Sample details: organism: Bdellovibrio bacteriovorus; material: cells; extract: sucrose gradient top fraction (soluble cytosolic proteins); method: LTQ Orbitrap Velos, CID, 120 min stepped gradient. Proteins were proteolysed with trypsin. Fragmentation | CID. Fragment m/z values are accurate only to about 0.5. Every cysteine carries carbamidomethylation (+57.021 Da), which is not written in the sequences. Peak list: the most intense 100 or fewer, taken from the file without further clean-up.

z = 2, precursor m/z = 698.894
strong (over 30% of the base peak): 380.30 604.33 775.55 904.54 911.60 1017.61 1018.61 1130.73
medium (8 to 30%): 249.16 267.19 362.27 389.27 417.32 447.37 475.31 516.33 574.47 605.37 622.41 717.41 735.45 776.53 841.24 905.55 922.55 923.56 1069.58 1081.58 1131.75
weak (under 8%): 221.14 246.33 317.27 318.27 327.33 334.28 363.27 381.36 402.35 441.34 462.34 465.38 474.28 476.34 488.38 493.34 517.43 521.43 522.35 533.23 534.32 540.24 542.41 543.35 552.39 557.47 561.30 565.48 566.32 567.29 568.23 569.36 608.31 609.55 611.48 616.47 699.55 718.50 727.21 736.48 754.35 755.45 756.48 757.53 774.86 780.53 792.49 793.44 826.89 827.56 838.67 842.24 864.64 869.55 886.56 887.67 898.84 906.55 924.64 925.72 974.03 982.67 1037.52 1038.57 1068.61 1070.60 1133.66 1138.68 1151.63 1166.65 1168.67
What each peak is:
y2 +VK 246.33
y4 +GV 402.35
y5 +Y 565.48
y7 +IP 775.55
y8 +E 904.54
y9 +I 1017.61
y10 +I 1130.73
b2 +EH 267.19
b3 +I 380.30
b4 +I 493.34
b5 +E 622.41
b6 +I 735.45
b10 1151.63
y3-H2O 327.33
y8-H2O 886.56
b2-H2O 249.16
b3-H2O 362.27
b4-H2O 475.31
b5-H2O 604.33
b6-H2O 717.41
b10-H2O 1133.66
a4 465.38
b3+i 381.36
b5-H2O+i 605.37
b6-H2O+i 718.50
b6+i 736.48
y7+i 776.53
y8+i 905.55
y9+i 1018.61
y10+i 1131.75
Proposed sequence: EHIIEIPYGVVK, probability 0.99
Monoisotopic mass: 1395.7762 Da
Neutral mass: 1395.773 Da
Residues the ladder does not order: E1-H2, G9-V10, V11-K12